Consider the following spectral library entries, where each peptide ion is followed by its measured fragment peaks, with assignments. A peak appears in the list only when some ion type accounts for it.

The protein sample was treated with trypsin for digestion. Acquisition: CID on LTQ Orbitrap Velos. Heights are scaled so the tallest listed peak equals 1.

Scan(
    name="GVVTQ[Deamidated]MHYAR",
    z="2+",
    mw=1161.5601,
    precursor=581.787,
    peak_mz=[175.119, 246.155, 256.165, 409.219, 454.208, 468.245, 486.250, 494.736, 503.742, 546.276, 572.778, 599.289, 617.293, 677.315, 754.356, 806.359, 907.407, 917.410, 988.461, 1006.474],
    height=[0.10, 0.14, 0.06, 0.27, 0.64, 0.12, 0.06, 0.11, 1.00, 0.37, 0.10, 0.05, 0.05, 0.40, 0.17, 0.28, 0.45, 0.11, 0.09, 0.11],
    ion=["y1", "y2", "b3", "y3", "y7++", "b5-H2O", "b5", "b9++", "y8++", "y4", "prec-H2O++", "b6-H2O", "b6", "y5", "b7", "y6", "y7", "b8", "b9", "y8"]
)
P(correct): 0.99

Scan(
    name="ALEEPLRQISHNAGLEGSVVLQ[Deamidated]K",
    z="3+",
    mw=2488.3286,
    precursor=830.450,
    peak_mz=[389.240, 488.306, 628.841, 637.846, 676.861, 677.363, 694.867, 711.858, 720.384, 726.062, 730.384, 750.383, 758.897, 769.075, 806.926, 815.440, 860.471, 879.959, 908.476, 942.976, 973.556, 992.515, 993.014, 1001.521, 1015.555, 1024.069, 1030.578, 1042.548, 1050.592, 1051.056, 1101.615, 1107.601, 1137.624, 1153.112, 1163.609, 1172.118, 1215.656, 1274.687],
    height=[0.13, 0.12, 0.20, 0.24, 0.22, 0.23, 0.85, 0.07, 0.29, 0.26, 1.00, 0.09, 0.34, 0.12, 0.14, 0.37, 0.47, 0.40, 0.07, 0.12, 0.17, 0.13, 0.20, 0.17, 0.09, 0.28, 0.80, 0.09, 0.27, 0.43, 0.55, 0.26, 0.23, 0.15, 0.08, 0.31, 0.32, 0.08],
    ion=["y3", "y4", "b11-H2O++", "b11++", "y13++", "y13++ isotope", "b12++", "y14-NH3++", "y14++", "y20+++", "b13++", "b14-NH3++", "b14++", "y21+++", "b15-NH3++", "b15++", "y8", "b16++", "b17++", "b18-H2O++", "y9", "b19-H2O++", "b19-NH3++", "b19++", "y19-NH3++", "y19++", "y10", "b20-NH3++", "b9", "b20++", "y11", "b21++", "b10", "y21++", "b22-NH3++", "b22++", "y12", "b11"]
)
P(correct): 0.98